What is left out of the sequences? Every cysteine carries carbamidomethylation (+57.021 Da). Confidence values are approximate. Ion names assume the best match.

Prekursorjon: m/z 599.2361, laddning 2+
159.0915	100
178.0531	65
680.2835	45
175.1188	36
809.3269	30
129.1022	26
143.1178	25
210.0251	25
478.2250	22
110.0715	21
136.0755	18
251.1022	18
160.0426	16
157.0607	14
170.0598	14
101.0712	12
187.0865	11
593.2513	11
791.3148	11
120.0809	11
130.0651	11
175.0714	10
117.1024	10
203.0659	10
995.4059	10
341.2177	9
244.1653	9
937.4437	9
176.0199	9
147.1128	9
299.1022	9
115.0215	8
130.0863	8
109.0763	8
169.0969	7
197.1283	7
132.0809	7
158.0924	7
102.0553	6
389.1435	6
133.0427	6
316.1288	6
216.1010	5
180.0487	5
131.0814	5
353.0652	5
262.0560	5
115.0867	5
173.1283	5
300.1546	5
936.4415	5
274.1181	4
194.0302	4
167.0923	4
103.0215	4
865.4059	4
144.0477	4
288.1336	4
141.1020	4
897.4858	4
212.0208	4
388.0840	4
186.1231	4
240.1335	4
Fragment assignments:
y1 175.1188
y4 478.2250
y5 593.2513
y6 680.2835
y7 809.3269
y8 995.4059
b2 203.0659
b3 389.1435
y1-NH3 158.0924
y7-H2O 791.3148
a2 175.0714
imm. E 102.0553
imm. W 159.0915
Call: SDWESDSTDR (99%)
Formula: C47H68N14O23 | Theoretical neutral mass: 1196.4582 Da | Mass error: -0.4 ppm | Cleavages seen: 6 of 9 | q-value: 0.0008 | Precursor neutral mass: 1196.458 Da | Order not shown by the fragments: S1-D2, S7-D9

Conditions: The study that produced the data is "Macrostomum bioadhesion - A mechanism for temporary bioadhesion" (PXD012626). The biological material was derived from Macrostomum lignano. The sample: strain: DV1; material: adhesive footprints. Enzyme used for proteolysis: trypsin. Measured on Q Exactive (HCD).